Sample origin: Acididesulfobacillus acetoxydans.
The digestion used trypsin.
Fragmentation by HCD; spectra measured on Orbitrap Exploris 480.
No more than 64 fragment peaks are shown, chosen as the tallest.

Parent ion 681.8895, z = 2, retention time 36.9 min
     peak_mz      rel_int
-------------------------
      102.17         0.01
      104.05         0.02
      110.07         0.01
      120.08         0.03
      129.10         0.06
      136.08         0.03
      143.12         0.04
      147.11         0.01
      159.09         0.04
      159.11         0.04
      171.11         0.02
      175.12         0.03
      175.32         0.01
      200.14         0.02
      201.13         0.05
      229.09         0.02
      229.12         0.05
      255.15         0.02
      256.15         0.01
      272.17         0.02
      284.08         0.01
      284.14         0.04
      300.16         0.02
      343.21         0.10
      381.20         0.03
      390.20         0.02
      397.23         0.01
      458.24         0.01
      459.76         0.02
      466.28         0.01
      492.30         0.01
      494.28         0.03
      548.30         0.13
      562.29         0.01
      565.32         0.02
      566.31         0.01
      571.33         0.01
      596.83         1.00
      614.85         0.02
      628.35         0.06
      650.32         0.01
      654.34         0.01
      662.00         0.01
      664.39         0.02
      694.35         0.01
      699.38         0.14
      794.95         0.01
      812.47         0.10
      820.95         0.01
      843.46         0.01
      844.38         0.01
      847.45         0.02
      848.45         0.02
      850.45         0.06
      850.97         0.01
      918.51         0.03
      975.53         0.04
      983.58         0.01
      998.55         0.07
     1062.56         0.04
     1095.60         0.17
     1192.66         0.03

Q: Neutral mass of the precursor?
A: It comes to 1361.764 Da, via (m/z − 1.00728) × 2.

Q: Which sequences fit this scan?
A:
  GLPPWIAGLDAPR | highly likely, 90%

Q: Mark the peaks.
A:
- 143.12: a2
- 159.09: W immonium
- 171.11: b2
- 175.12: y1
- 201.13: internal-LD-28
- 229.12: internal-LD
- 255.15: y2-17
- 256.15: internal-PW-28
- 272.17: y2
- 284.14: internal-PW
- 300.16: internal-LDA
- 343.21: y3
- 381.20: internal-PPW
- 397.23: internal-PWI
- 458.24: y4
- 494.28: internal-LPPW
- 548.30: y10^2+
- 565.32: internal-PPWIA
- 571.33: y5
- 596.83: y11^2+
- 628.35: y6
- 664.39: b6
- 699.38: y7
- 812.47: y8
- 998.55: y9
- 1095.60: y10
- 1192.66: y11

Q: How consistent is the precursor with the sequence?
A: The calculated value is m/z 681.8801, and the resulting error is +13.8 ppm.